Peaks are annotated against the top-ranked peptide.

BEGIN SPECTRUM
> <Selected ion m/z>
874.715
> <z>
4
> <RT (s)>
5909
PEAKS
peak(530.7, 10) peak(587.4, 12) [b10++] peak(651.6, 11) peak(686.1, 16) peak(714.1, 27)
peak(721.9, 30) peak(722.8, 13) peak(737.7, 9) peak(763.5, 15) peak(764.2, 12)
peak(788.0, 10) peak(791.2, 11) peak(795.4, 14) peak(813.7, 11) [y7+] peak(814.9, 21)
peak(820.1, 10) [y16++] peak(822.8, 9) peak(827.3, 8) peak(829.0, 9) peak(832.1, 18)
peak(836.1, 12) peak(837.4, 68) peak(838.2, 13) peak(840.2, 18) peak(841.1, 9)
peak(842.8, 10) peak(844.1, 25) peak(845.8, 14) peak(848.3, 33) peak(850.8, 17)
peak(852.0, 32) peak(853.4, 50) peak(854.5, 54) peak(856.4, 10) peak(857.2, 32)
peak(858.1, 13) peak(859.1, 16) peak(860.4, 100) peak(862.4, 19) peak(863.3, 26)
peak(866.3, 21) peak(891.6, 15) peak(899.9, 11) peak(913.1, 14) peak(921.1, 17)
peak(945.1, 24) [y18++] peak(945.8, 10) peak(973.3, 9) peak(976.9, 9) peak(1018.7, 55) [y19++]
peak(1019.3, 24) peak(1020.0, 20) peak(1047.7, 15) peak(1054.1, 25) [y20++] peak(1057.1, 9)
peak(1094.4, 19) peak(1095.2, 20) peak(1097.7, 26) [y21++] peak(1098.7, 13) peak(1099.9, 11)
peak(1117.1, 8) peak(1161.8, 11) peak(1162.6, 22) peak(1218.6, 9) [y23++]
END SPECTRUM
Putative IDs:
1. (cam)-ASLDRPFTDLESAFYSIVGLSSLGVQVPDVKK - very weak, 20%
2. ASLD(cam)RPFTDLESAFYSIVGLSSLGVQVPDVKK - very weak, 5%
3. another sequence or form - moderate, 75%
Precursor neutral mass: 3494.831 Da

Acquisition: The protein sample was treated with trypsin for digestion. Fragmented using CID. Fragment m/z values are accurate only to about 0.5.